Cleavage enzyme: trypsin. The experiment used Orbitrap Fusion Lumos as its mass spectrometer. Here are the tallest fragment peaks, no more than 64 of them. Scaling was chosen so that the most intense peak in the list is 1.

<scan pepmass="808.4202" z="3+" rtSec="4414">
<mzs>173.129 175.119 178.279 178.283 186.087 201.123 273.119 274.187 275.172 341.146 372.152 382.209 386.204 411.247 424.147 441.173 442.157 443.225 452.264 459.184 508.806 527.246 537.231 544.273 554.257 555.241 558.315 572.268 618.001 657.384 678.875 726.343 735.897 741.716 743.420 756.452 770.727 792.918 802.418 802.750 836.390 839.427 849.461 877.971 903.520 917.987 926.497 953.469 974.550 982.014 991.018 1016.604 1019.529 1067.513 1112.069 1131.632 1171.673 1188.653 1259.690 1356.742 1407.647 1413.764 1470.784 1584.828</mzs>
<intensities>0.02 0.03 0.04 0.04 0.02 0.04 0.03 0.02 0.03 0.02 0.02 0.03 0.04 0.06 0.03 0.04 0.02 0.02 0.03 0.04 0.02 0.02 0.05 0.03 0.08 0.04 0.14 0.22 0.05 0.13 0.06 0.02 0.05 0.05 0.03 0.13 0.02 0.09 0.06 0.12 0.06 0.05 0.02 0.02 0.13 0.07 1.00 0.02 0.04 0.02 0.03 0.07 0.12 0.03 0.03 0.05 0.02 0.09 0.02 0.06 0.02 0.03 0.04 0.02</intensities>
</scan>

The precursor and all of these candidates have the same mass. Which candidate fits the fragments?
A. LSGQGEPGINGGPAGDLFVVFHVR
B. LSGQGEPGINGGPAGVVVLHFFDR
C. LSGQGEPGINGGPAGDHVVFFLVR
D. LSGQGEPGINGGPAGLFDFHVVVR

Select A (LSGQGEPGINGGPAGDLFVVFHVR). b and y ions with a match: 35 for A, 25 for B, 29 for C and 27 for D.

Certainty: very high
Interpreted peaks: a2 (173.129) | y1 (175.119) | internal-GQ (186.087) | b2 (201.123) | internal-SGQ (273.119) | y2 (274.187) | internal-GEPG (341.146) | internal-GQGE (372.152) | internal-PGIN (382.209) | b4 (386.204) | y3 (411.247) | b5 (443.225) | y7++ (452.264) | y8++ (508.806) | a6 (544.273) | b6-H2O (554.257) | b6-NH3 (555.241) | y4 (558.315) | b6 (572.268) | y5 (657.384) | y12++ (678.875) | b8 (726.343) | y14++ (735.897) | y22+++ (741.716) | y6 (756.452) | y23+++ (770.727) | y15++ (792.918) | precursor-H2O+++ (802.418) | precursor-NH3+++ (802.750) | b9 (839.427) | y16++ (849.461) | y17++ (877.971) | y7 (903.520) | y18-NH3++ (917.987) | y18++ (926.497) | b10 (953.469) | y19-H2O++ (982.014) | y19++ (991.018) | y8 (1016.604) | y20++ (1019.529) | b12 (1067.513) | y22++ (1112.069) | y9 (1131.632) | y10 (1188.653) | y11 (1259.690) | y12 (1356.742) | b16 (1407.647) | y13 (1413.764) | y14 (1470.784) | y15 (1584.828)